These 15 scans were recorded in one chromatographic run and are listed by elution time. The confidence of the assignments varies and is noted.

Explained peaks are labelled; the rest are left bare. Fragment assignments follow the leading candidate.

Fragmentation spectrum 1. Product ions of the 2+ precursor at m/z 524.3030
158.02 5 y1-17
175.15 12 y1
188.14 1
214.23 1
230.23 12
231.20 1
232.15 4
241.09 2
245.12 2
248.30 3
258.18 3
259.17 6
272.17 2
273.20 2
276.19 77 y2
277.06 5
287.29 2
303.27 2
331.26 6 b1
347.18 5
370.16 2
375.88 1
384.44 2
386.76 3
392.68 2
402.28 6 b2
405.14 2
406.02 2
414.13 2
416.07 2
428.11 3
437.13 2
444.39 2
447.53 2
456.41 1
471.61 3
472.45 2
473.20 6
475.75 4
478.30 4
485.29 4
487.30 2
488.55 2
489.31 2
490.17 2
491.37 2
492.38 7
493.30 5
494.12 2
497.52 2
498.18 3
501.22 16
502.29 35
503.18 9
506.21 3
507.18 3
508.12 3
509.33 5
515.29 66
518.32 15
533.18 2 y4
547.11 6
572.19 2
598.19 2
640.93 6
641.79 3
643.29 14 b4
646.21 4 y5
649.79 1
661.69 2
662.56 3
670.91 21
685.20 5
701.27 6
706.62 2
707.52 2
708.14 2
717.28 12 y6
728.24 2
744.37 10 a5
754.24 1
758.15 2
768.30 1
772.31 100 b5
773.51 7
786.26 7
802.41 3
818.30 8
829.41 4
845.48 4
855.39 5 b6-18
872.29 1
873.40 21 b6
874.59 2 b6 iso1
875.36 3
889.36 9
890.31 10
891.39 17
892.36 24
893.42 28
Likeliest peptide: [TMT6plex]-TAIQETR, probability 85%
Explained intensity: 36%
Source protein: Aminopeptidase M1-D (PAPYR_6207, A0ABQ8UFP6)
Position in protein: 707-713
Stretches of unproven order: none

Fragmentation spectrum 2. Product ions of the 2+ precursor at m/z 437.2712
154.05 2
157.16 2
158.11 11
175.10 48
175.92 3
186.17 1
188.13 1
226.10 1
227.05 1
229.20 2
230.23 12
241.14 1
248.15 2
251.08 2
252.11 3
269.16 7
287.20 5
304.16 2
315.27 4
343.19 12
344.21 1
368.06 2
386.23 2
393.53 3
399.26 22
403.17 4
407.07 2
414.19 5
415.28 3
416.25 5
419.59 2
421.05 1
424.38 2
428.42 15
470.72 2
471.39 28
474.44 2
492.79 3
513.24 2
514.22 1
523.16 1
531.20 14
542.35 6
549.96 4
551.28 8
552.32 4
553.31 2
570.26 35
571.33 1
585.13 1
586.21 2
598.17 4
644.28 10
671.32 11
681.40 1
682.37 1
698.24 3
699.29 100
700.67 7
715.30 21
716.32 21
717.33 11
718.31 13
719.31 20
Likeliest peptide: no peptide assigned

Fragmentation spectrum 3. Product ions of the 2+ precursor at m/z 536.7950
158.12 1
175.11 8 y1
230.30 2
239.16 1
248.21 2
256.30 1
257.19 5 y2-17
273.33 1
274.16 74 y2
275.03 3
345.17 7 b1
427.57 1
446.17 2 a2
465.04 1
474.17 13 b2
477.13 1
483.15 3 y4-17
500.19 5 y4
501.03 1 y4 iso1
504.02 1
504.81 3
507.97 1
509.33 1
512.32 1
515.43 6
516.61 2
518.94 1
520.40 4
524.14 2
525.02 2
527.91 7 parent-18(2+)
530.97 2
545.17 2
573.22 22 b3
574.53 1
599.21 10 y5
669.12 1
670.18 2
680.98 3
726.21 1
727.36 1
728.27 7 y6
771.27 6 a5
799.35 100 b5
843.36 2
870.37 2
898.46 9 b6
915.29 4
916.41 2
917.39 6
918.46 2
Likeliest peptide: [TMT6plex]-DEVPEVR, probability 90%
Explained intensity: 80%
Source protein: Serine/threonine-protein phosphatase 2A 65 kDa regulatory subunit A beta (PAPYR_3835, A0ABQ8ULQ0)
Position in protein: 381-387
Stretches of unproven order: P4-E5

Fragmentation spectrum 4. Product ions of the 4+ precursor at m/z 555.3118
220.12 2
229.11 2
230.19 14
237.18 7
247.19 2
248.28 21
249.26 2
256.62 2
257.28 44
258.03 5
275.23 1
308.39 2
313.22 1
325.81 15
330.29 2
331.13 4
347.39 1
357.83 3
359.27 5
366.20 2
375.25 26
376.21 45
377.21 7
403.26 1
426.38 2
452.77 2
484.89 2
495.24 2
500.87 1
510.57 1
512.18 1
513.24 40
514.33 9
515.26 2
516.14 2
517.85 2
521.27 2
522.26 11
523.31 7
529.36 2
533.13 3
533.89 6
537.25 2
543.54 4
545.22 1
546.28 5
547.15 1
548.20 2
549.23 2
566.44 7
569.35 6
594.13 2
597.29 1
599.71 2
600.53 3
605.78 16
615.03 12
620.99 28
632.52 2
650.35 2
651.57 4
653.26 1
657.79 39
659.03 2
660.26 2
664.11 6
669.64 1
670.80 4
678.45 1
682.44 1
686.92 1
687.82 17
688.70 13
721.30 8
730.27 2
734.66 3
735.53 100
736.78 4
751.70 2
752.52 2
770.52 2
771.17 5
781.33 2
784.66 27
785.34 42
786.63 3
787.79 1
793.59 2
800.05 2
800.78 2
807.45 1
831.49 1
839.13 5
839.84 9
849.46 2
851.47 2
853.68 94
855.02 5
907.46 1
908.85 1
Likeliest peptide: none found

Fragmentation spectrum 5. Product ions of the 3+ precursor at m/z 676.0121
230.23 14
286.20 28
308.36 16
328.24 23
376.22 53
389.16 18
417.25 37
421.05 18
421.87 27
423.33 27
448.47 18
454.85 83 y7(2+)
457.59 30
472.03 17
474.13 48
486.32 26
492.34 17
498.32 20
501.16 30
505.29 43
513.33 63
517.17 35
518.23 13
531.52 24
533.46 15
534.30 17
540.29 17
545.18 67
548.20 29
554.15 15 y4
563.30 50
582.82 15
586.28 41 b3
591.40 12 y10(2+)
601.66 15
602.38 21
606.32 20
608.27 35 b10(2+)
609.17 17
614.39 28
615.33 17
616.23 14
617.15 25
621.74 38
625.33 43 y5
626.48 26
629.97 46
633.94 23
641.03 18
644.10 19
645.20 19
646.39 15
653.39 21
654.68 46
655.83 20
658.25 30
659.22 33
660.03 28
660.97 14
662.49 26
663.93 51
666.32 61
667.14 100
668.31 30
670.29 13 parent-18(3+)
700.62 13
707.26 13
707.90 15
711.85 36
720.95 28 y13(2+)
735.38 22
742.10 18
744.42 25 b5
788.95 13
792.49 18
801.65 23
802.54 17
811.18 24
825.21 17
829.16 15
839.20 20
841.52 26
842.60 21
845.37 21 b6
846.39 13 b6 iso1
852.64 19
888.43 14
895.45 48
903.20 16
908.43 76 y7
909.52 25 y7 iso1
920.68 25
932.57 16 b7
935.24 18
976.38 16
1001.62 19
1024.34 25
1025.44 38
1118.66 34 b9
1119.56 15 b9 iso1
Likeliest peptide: [TMT6plex]-EINSATSGEPWAIEHR, probability 75%

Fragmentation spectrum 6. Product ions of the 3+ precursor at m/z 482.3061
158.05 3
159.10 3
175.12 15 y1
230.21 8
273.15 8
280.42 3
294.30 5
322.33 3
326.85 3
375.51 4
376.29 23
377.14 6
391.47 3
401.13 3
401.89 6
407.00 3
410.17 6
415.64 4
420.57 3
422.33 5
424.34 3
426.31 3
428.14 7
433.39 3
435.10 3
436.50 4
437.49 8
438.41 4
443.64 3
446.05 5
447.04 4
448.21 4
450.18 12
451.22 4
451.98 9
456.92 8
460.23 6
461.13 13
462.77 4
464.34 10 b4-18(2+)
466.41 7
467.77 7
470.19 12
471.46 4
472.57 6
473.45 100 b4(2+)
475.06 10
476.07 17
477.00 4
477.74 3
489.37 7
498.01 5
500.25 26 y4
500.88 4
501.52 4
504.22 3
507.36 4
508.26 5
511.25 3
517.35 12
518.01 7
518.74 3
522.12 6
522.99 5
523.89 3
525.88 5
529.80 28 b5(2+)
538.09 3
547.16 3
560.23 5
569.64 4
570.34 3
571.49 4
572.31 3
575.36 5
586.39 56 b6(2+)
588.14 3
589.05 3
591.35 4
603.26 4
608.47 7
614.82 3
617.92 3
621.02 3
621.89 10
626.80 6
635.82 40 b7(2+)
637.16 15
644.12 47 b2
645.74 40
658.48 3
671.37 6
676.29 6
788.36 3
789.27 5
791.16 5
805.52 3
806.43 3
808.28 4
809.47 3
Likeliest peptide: [TMT6plex]-K[TMT6plex]GWDLLVR, probability 65%

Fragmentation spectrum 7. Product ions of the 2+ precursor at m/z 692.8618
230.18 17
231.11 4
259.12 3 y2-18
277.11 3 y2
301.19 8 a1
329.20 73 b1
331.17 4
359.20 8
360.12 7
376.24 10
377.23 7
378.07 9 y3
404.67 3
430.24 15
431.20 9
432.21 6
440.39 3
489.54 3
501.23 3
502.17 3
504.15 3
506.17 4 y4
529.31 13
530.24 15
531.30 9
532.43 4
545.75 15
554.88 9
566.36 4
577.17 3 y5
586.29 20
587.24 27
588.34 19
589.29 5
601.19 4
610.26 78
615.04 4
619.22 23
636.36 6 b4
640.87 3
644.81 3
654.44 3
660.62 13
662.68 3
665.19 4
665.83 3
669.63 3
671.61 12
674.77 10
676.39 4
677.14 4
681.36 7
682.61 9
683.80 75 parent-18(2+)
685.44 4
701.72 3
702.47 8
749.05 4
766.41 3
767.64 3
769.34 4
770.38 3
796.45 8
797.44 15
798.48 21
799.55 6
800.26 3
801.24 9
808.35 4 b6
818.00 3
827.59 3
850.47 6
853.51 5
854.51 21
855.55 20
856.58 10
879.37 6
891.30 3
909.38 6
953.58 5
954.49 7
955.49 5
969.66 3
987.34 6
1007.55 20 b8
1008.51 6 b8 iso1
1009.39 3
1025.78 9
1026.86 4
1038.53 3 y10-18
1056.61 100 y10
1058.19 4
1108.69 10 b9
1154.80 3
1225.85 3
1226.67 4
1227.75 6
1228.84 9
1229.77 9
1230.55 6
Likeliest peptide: [TMT6plex]-VPPLGDAQTEE, probability 85%
Explained intensity: 32%
Source protein: BIVM-ERCC5 protein (PAPYR_143, A0ABQ8UUZ5)
Position in protein: 515-525
Stretches of unproven order: P2-L4, G5-D6

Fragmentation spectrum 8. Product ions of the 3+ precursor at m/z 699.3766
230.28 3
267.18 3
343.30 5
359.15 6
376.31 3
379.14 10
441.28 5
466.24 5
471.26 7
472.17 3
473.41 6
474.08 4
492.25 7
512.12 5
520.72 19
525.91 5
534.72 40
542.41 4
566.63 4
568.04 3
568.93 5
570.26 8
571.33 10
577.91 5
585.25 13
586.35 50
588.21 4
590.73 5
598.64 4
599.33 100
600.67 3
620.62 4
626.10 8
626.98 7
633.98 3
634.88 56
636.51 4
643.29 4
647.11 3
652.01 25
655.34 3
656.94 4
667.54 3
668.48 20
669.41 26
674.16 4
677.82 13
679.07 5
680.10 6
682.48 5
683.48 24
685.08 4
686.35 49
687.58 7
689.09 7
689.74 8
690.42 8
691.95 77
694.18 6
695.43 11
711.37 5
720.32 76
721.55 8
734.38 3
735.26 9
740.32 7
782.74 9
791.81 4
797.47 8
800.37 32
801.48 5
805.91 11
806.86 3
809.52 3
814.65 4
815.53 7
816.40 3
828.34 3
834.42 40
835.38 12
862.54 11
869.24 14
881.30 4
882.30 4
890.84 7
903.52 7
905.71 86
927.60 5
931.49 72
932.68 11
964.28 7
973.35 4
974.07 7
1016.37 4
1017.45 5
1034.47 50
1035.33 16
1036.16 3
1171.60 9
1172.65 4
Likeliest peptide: no reliable match

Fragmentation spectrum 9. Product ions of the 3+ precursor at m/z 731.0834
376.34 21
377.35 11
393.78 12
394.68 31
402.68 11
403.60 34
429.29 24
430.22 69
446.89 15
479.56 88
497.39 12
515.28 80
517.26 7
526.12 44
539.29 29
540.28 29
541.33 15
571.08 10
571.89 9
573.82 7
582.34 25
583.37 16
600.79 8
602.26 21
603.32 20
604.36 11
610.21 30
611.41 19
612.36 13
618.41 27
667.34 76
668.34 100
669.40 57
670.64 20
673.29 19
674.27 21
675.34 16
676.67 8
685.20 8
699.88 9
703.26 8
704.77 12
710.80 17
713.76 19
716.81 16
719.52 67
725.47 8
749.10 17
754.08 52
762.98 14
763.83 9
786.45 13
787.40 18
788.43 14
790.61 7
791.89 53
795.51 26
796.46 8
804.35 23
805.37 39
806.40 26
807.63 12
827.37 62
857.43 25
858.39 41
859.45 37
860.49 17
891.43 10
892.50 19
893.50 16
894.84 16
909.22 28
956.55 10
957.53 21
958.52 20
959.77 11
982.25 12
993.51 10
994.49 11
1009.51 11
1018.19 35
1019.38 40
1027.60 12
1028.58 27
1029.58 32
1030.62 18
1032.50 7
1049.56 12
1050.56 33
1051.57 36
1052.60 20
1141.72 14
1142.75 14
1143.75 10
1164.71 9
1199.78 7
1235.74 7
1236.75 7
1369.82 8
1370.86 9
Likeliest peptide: no peptide assigned

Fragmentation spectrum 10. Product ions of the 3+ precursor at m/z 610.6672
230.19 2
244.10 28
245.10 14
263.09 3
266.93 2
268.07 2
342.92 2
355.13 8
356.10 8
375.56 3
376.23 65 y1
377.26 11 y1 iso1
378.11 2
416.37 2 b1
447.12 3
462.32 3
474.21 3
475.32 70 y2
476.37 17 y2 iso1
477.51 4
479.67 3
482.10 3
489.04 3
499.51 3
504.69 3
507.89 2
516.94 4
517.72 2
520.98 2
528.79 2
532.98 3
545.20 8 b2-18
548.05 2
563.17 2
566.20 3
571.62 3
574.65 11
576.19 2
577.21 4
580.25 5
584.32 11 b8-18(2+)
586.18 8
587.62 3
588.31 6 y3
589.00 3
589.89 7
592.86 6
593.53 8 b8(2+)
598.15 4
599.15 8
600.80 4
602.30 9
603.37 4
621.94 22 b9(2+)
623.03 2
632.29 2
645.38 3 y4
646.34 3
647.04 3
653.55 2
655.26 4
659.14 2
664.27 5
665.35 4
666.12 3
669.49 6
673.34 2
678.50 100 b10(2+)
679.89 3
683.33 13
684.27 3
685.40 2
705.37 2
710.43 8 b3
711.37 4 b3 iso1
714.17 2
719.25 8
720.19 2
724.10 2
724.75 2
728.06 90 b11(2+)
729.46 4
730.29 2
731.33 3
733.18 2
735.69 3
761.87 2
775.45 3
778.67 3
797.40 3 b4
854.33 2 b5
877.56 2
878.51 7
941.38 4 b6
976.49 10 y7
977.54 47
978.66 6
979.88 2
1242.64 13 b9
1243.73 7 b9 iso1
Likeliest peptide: [TMT6plex]-WFFSGSEDGLVK[TMT6plex], probability 95%
Explained intensity: 55%
Source protein: Target of rapamycin complex subunit LST8 (PAPYR_3252, A0ABQ8UTC4)
Position in protein: 88-99
Stretches of unproven order: E7-D8

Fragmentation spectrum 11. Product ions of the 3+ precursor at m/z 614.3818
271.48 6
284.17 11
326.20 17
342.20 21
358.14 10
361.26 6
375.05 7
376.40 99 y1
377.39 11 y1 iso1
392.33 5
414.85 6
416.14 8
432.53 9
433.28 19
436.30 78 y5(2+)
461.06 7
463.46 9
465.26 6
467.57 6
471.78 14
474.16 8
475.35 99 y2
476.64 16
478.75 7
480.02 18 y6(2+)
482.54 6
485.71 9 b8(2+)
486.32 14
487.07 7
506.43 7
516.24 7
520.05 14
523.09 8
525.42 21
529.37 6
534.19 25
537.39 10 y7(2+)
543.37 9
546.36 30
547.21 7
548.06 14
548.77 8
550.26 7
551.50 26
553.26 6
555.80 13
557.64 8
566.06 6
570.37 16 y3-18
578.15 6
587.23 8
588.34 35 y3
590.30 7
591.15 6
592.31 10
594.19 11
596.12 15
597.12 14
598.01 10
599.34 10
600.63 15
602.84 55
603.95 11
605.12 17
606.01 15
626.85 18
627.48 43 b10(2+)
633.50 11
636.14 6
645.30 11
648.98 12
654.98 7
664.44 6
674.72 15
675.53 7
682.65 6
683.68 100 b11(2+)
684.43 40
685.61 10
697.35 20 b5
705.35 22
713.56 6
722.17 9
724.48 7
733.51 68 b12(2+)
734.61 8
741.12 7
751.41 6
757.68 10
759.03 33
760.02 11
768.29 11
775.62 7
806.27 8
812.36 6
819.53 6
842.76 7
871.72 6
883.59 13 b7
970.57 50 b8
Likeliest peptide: [TMT6plex]-AILGLADSPWLVK[TMT6plex], probability 90%
Explained intensity: 41%
Source protein: non-specific serine/threonine protein kinase (PAPYR_3328, A0ABQ8UUB3)
Position in protein: 137-149
Stretches of unproven order: A1-L5, P9-W10

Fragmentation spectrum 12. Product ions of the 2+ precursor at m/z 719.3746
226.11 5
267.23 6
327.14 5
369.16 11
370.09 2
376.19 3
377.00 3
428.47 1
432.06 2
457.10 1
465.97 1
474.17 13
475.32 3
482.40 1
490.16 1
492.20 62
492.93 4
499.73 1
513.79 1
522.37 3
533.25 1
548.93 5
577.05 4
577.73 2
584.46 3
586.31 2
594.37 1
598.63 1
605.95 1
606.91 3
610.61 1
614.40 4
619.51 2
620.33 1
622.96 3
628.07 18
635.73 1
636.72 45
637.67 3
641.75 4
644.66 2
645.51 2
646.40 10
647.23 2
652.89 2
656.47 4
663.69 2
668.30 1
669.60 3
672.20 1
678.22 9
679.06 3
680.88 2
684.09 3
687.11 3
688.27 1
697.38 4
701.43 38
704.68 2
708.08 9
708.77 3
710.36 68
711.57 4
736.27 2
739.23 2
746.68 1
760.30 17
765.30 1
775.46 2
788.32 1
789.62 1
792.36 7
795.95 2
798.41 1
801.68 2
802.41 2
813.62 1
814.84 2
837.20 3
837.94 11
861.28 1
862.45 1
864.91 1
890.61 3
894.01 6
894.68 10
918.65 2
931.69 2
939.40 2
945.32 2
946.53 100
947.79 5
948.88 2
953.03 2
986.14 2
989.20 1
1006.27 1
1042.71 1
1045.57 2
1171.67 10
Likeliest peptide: no peptide assigned

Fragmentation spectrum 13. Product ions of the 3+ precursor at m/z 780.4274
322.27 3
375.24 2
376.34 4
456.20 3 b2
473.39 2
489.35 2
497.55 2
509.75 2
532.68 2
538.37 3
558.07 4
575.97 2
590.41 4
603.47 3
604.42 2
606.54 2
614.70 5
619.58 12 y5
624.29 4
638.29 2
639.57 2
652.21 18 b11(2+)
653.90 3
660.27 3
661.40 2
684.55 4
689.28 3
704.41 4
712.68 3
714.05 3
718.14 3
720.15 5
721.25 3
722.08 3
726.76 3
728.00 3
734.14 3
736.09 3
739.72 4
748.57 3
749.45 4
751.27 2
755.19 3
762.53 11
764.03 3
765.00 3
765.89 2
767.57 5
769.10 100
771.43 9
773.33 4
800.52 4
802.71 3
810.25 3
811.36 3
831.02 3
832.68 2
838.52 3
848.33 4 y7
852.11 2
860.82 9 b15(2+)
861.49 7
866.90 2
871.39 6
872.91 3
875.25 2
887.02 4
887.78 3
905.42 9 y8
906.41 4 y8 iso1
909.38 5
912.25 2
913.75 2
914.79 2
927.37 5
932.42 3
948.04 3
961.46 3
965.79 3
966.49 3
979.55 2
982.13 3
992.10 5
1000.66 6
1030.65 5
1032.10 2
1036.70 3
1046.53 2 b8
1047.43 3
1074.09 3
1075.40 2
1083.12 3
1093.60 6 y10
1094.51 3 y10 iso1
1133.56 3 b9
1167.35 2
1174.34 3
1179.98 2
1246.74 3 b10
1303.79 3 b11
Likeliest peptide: [TMT6plex]-LLFGIGSESIGMGQTPYLAR, probability 90%
Explained intensity: 17%
Source protein: Lysosomal dipeptide transporter MFSD1 (PAPYR_1463, A0ABQ8UUQ5)
Position in protein: 110-129
Stretches of unproven order: L1-L2, F3-E8, Q14-T15, P16-R20

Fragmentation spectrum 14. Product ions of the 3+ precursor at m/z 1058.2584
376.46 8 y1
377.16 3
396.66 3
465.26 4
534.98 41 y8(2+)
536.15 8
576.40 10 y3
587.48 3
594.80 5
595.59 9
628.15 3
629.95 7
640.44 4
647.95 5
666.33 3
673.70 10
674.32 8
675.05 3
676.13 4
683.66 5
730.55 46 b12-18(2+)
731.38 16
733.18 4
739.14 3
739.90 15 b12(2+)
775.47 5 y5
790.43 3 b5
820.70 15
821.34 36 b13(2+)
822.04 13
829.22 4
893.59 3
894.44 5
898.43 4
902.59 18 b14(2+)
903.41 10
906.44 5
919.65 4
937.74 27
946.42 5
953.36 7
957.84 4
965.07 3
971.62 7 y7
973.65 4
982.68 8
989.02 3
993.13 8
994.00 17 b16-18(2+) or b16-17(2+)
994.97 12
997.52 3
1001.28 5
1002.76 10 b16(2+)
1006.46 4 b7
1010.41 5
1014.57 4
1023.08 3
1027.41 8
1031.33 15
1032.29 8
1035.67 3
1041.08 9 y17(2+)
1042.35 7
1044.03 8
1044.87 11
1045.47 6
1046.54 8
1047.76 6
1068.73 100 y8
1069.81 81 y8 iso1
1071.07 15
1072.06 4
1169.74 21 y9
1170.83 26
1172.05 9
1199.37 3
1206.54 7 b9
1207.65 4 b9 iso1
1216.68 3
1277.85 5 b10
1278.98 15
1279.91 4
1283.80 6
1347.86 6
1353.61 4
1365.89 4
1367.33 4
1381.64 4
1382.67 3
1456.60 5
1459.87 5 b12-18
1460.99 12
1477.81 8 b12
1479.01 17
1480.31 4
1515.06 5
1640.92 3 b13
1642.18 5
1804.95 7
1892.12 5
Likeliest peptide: [TMT6plex]-TAFLQTDSIASIYYSLTPPVQASLK[TMT6plex], probability 99%
Explained intensity: 47%
Source protein: Ran-binding protein 6 (PAPYR_8082, A0ABQ8UEQ8)
Position in protein: 131-155
Stretches of unproven order: T1-Q5, T6-D7, S11-I12, S15-L16, P19-V20, Q21-A22, S23-L24

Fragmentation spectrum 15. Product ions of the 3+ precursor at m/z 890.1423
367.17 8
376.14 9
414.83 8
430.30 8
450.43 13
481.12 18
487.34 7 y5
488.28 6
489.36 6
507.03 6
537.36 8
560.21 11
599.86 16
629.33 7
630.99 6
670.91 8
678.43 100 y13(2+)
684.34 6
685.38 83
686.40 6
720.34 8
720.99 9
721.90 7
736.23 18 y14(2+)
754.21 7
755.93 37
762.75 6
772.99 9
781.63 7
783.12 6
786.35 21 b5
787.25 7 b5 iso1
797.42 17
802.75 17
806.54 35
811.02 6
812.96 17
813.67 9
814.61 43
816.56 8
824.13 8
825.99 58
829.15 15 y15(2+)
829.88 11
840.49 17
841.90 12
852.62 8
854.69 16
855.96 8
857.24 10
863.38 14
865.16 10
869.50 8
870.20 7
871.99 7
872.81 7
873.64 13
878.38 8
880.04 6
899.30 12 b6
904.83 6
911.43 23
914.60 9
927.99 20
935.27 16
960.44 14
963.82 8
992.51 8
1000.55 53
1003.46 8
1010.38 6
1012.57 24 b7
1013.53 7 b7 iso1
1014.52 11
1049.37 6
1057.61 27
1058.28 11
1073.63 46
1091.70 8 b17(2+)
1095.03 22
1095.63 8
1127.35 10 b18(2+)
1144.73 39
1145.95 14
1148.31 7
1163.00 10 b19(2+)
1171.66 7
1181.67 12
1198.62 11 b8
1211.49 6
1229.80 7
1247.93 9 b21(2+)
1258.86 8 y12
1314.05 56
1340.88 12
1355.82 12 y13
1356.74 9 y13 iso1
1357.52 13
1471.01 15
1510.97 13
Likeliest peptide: [TMT6plex]-SDPAWLLWDPPQAYLAQAAGLR, probability 90%
Explained intensity: 19%
Source protein: Separase (PAPYR_1249, A0ABQ8UWF0)
Position in protein: 298-319
Stretches of unproven order: S1-W5, P11-Q17, G20-L21

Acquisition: The biological source of the sample is Paratrimastix pyriformis. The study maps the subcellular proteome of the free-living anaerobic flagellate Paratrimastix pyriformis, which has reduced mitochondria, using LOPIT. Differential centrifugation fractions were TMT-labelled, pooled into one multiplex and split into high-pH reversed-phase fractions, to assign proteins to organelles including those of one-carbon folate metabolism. Experimental condition: material: cells; tmt channels: differential centrifugation subcellular fractions (LOPIT). Proteins were digested with trypsin. Peptides were fragmented with CID and the spectra were recorded on Orbitrap Fusion. Fragment m/z values are accurate only to about 0.5.